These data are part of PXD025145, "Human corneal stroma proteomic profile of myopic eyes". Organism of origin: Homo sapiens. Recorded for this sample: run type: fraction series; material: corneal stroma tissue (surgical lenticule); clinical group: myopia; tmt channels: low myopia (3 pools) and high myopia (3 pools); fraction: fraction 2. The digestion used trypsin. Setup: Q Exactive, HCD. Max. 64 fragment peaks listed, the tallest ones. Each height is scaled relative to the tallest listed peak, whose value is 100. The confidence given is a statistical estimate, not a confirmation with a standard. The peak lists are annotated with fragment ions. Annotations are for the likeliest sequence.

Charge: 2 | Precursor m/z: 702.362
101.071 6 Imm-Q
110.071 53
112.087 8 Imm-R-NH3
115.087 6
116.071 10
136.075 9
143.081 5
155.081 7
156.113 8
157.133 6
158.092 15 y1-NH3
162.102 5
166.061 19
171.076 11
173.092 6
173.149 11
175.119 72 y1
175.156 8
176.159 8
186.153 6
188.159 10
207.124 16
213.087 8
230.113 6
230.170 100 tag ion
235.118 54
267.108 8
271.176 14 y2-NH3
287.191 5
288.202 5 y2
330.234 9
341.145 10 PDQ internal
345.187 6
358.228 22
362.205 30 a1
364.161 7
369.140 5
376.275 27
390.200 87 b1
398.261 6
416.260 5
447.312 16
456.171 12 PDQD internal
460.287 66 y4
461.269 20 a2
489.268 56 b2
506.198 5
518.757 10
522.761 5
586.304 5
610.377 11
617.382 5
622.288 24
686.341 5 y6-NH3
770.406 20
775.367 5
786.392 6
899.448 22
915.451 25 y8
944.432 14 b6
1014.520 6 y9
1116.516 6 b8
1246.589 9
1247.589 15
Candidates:
1. [TMT6plex]-C[Carbamidomethyl]VPDQDTAIR - 99%
Intensity explained: 51%
Bonds covered: 5 of 9
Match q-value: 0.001
Termini: one end was not made by the enzyme
Residues whose order the peaks leave open: P3-D6, T7-A8